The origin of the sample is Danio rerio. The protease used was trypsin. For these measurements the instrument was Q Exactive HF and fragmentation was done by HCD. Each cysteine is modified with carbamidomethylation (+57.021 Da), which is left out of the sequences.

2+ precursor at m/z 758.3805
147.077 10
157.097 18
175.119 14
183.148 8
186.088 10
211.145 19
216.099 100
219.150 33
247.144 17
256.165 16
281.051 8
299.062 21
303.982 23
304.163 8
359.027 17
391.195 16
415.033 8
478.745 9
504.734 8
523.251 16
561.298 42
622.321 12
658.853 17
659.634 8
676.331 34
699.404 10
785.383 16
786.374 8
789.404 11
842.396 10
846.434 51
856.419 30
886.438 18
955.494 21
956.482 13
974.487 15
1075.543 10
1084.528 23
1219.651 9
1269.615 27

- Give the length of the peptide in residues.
  Residues: 13.

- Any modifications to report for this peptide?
  No.

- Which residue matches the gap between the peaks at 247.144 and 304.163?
  Delta = 57.019; match: glycine (G) (residue mass 57.021).

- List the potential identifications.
  VFGQEVAYVNFDK
Conf.: 0.99
Could also be: none close

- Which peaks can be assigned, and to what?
  - 523.251: y4
- 622.321: y5
- 785.383: y6
- 856.419: y7
- 955.494: y8
- 1084.528: y9
- 1269.615: y11
- 247.144: b2
- 304.163: b3
- 391.195: y3-H2O
- 219.150: a2

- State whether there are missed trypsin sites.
  None present.

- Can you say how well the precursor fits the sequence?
  Against the calculated m/z of 758.3775, the error is +3.9 ppm.

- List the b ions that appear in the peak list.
  b2 and b3.

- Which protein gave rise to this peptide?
  Vitellogenin 6 precursor (vtg6, A0A8M1NG90), residues 744 to 756 (not unique: other genes encoding it, 5).